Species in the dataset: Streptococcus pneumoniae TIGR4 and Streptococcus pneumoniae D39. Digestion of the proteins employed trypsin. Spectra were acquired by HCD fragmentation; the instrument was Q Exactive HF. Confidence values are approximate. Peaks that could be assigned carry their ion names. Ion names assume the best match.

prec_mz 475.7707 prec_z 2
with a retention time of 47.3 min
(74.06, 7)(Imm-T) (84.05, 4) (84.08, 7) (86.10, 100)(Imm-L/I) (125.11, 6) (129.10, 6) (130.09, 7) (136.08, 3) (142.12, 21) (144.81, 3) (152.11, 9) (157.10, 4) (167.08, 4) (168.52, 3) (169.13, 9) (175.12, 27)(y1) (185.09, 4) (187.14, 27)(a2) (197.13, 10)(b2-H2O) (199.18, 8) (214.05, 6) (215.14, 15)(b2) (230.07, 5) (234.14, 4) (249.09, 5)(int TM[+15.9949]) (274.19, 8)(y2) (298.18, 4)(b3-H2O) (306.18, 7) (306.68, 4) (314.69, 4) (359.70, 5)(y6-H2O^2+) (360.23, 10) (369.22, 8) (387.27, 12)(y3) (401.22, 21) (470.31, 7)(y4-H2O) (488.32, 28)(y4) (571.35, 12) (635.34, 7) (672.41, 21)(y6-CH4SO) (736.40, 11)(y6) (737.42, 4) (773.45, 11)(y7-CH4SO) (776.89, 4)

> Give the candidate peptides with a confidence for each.
- LTTM[+15.9949]TLVR - 99%

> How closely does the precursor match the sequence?
The expected m/z is 475.7706, making the error +0.2 ppm.

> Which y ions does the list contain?
y1, y2, y3, y4 and y6.

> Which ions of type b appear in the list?
b2.